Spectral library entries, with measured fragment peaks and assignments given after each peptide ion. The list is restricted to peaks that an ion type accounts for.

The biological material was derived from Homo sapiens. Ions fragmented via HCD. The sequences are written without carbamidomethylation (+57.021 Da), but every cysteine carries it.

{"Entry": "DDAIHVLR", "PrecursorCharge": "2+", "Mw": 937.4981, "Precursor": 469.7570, "peaks": [[110.072, 13, "H immonium"], [158.093, 1, "y1-NH3"], [175.119, 15, "y1"], [203.067, 8, "a2"], [209.140, 4, "internal HV-CO"], [231.061, 31, "b2"], [237.135, 7, "internal HV"], [251.151, 3, "internal IH"], [262.669, 41, "y4++"], [271.177, 1, "y2-NH3"], [274.104, 8, "a3"], [284.088, 1, "b3-H2O"], [288.203, 14, "y2"], [302.099, 45, "b3"], [319.211, 12, "y5++"], [322.187, 3, "internal AIH"], [350.219, 3, "internal IHV"], [354.730, 15, "y6++"], [387.189, 2, "a4"], [387.272, 31, "y3"], [412.243, 9, "y7++"], [415.182, 2, "b4"], [421.257, 1, "internal AIHV"], [460.750, 5, "p-H2O++"], [507.305, 5, "y4-NH3"], [524.331, 100, "y4"], [552.242, 7, "b5"], [637.415, 24, "y5"], [651.310, 4, "b6"], [708.452, 14, "y6"], [764.391, 1, "b7"]]}
Confidence: secure

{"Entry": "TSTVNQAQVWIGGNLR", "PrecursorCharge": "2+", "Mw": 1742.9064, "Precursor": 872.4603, "peaks": [[101.071, 6, "Q immonium"], [173.128, 8, "internal TV-CO"], [175.119, 7, "y1"], [189.087, 8, "b2"], [201.123, 7, "internal TV"], [243.109, 7, "internal NQ"], [272.122, 38, "b3-H2O"], [290.134, 8, "b3"], [371.192, 21, "b4-H2O"], [459.262, 7, "y4"], [516.287, 88, "y5"], [629.367, 40, "y6"], [631.300, 8, "b6"], [702.336, 7, "b7"], [815.450, 100, "y7"], [863.447, 17, "p-H2O++"], [863.932, 7, "p-NH3++"], [914.520, 61, "y8"], [1042.572, 59, "y9"], [1113.614, 71, "y10"], [1224.642, 6, "y11-NH3"], [1241.669, 33, "y11"], [1355.712, 70, "y12"]]}
Confidence: secure

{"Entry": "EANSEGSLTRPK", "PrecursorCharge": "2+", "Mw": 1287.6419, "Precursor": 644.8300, "peaks": [[129.103, 7, "y1-H2O"], [173.093, 7, "a2"], [174.089, 2, "internal NS-CO"], [183.077, 20, "b2-H2O"], [201.088, 7, "b2"], [202.084, 4, "internal NS"], [217.083, 3, "internal SE"], [244.166, 21, "y2"], [297.121, 16, "b3-H2O"], [315.130, 13, "b3"], [384.154, 14, "b4-H2O"], [400.270, 14, "y3"], [487.766, 5, "y9++"], [501.314, 21, "y4"], [514.180, 4, "b5-NH3"], [544.789, 22, "y10++"], [580.310, 6, "y11++"], [614.402, 19, "y5"], [635.823, 47, "p-H2O++"], [701.432, 15, "y6"], [740.449, 4, "y7-H2O"], [758.453, 100, "y7"], [887.494, 38, "y8"], [974.535, 36, "y9"], [1027.486, 4, "b10-H2O"], [1045.493, 12, "b10"], [1088.571, 16, "y10"]]}
Confidence: secure

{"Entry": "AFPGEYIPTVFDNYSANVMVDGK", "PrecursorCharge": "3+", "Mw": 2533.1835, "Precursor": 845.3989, "peaks": [[120.081, 100, "F immonium"], [129.102, 6, "y1-H2O"], [136.075, 53, "Y immonium"], [155.081, 6, "internal PG"], [181.096, 7, "internal PT-H2O"], [183.148, 16, "internal IP-CO"], [191.117, 33, "a2"], [199.107, 16, "internal PT"], [204.133, 20, "y2"], [211.143, 7, "internal IP"], [215.102, 16, "internal VD"], [219.112, 12, "b2"], [263.100, 7, "internal FD"], [284.122, 41, "internal PGE"], [294.180, 23, "internal IPT-H2O"], [312.190, 14, "internal IPT"], [319.160, 39, "y3"], [362.171, 45, "internal VFD"], [418.228, 31, "y4"], [447.187, 52, "internal PGEY"], [502.233, 6, "b5"], [549.267, 38, "y5"], [560.269, 84, "internal PGEYI"], [648.332, 12, "y6"], [665.287, 16, "b6"], [674.311, 12, "internal PTVFDN"], [750.373, 13, "a7"], [762.377, 25, "y7"], [778.370, 26, "b7"], [833.422, 27, "y8"], [878.906, 22, "y16++"], [920.449, 85, "y9"], [1075.539, 6, "b10"], [1083.509, 21, "y10"], [1197.550, 20, "y11"], [1312.573, 17, "y12"], [1459.624, 12, "y13"]]}
Confidence: secure

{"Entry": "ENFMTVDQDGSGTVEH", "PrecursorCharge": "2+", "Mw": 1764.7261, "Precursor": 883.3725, "peaks": [[110.072, 4, "H immonium"], [120.081, 32, "F immonium"], [156.077, 32, "y1"], [226.083, 27, "b2-H2O"], [233.096, 4, "internal MT"], [234.124, 3, "internal NF-CO"], [244.094, 74, "b2"], [251.122, 4, "internal FM-CO"], [262.119, 7, "internal NF"], [267.109, 14, "y2-H2O"], [279.117, 3, "internal FM"], [285.121, 18, "y2"], [362.154, 17, "internal FMT-H2O"], [363.165, 3, "a3"], [373.152, 53, "b3-H2O"], [380.166, 8, "internal FMT"], [384.188, 13, "y3"], [391.162, 66, "b3"], [485.237, 7, "y4"], [504.194, 7, "b4-H2O"], [505.177, 4, "b4-NH3"], [522.203, 4, "b4"], [542.256, 18, "y5"], [605.243, 22, "b5-H2O"], [611.282, 8, "y6-H2O"], [629.292, 13, "y6"], [668.297, 4, "y7-H2O"], [686.311, 47, "y7"], [704.310, 7, "b6-H2O"], [801.338, 31, "y8"], [911.394, 4, "y9-H2O"], [912.375, 24, "y9-NH3"], [929.395, 18, "y9"], [1026.412, 12, "y10-H2O"], [1027.401, 8, "y10-NH3"], [1044.426, 100, "y10"], [1125.485, 9, "y11-H2O"], [1143.496, 53, "y11"], [1226.523, 4, "y12-H2O"], [1244.543, 64, "y12"], [1375.582, 23, "y13"], [1522.647, 4, "y14"]]}
Confidence: secure

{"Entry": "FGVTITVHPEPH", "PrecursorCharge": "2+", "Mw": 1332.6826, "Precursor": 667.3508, "peaks": [[110.072, 25, "H immonium"], [120.081, 38, "F immonium"], [156.077, 25, "y1"], [173.129, 3, "internal VT-CO"], [177.103, 8, "a2"], [183.113, 3, "internal VT-H2O"], [187.145, 13, "internal TI-CO"], [201.124, 9, "internal VT"], [205.098, 43, "b2"], [215.140, 9, "internal TI"], [227.104, 4, "internal PE"], [235.120, 32, "y2-H2O"], [237.136, 5, "internal VH"], [240.135, 9, "internal GVT-H2O"], [253.131, 100, "y2"], [258.146, 10, "internal GVT"], [298.178, 4, "internal TIT-H2O"], [304.167, 13, "b3"], [316.188, 5, "internal TIT"], [324.157, 4, "internal PEP"], [338.184, 12, "internal TVH"], [364.163, 18, "y3-H2O"], [382.174, 6, "y3"], [387.205, 24, "b4-H2O"], [405.215, 12, "b4"], [408.706, 5, "y7++"], [451.268, 6, "internal ITVH"], [461.216, 4, "y4-H2O"], [463.232, 4, "internal VHPE"], [465.248, 6, "y8++"], [479.227, 61, "y4"], [515.772, 5, "y9++"], [598.276, 20, "y5-H2O"], [616.288, 15, "y5"], [715.356, 8, "y6"], [816.404, 33, "y7"], [855.478, 3, "b8"], [929.490, 18, "y8"], [1030.537, 23, "y9"], [1081.572, 3, "b10"], [1186.628, 5, "y11"]]}
Confidence: secure